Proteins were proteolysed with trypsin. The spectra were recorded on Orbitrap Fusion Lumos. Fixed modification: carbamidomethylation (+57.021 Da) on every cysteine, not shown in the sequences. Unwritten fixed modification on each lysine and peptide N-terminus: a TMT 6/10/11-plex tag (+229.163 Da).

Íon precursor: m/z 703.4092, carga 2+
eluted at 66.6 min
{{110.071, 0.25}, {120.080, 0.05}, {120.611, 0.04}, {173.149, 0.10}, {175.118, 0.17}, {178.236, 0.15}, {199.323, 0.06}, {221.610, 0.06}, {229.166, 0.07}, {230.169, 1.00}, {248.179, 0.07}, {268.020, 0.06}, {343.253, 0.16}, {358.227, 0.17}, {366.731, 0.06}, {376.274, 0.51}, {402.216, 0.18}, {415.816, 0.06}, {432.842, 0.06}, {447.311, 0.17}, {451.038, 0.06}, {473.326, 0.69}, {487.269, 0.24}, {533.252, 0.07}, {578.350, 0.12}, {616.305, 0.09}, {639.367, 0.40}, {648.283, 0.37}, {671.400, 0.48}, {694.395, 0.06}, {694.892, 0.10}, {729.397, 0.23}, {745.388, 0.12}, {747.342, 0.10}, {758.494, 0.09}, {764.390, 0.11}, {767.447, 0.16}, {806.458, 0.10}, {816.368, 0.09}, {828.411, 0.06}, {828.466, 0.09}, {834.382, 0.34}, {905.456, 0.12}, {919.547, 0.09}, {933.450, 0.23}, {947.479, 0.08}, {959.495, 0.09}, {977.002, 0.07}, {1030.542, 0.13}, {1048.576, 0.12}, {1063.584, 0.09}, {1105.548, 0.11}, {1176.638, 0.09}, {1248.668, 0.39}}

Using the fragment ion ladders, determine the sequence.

In neutral form, the 2+ precursor at m/z 703.4092 has a mass of 1404.804 Da.

Beginning at water plus a proton (19.018), read the y ions from the C-terminus:
y1 376.274: +357.256 = K(+229.16)
y2 447.311: +71.037 = A
y3 578.350: +131.039 = M
y5 806.458: +228.108 = a gap that may be D + L/I, or E + V, or M + P (this step gives no order)
y6 919.547: +113.089 = L/I
y7 1048.576: +129.029 = E
Remaining mass between the last y ion and MH+: 357.24 = Q with the terminal +229.16

b series, reading in from the N-terminus, initial value a proton (1.007):
b1 358.227: +357.220 = Q with the terminal +229.16
b2 487.269: +129.042 = E
b4 729.397: +242.128 = a gap that may be E + L/I (this step gives no order)
b5 828.466: +99.069 = V
b6 959.495: +131.029 = M
b7 1030.542: +71.047 = A
Delta (MH+ - H2O - last b): 357.26 = K(+229.16)

From b 729.397, y 806.458 and the neutral mass: 129.04 = E

The peptide assignment is QEIEVMAK, for which the calculated mass is 1404.805 Da. The masses do not tell L from I, so that choice is not read from the ladders.

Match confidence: 0.99
Peak assignments: 376.274 y1 +K; 447.311 y2 +A; 578.350 y3 +M; 806.458 y5 +EV; 919.547 y6 +I; 1048.576 y7 +E; 358.227 b1 +Q; 487.269 b2 +E; 729.397 b4 +IE; 828.466 b5 +V; 959.495 b6 +M; 1030.542 b7 +A; 694.395 parent-H2O++; 694.892 parent-NH3++; 230.169 whole tag
Probably mixed in: GDMDVSVPK/2 at m/z 703.39, with 402.216 b2; 473.326 y2; 533.252 b3; 648.283 b4; 758.494 y5; 834.382 b6; 933.450 b7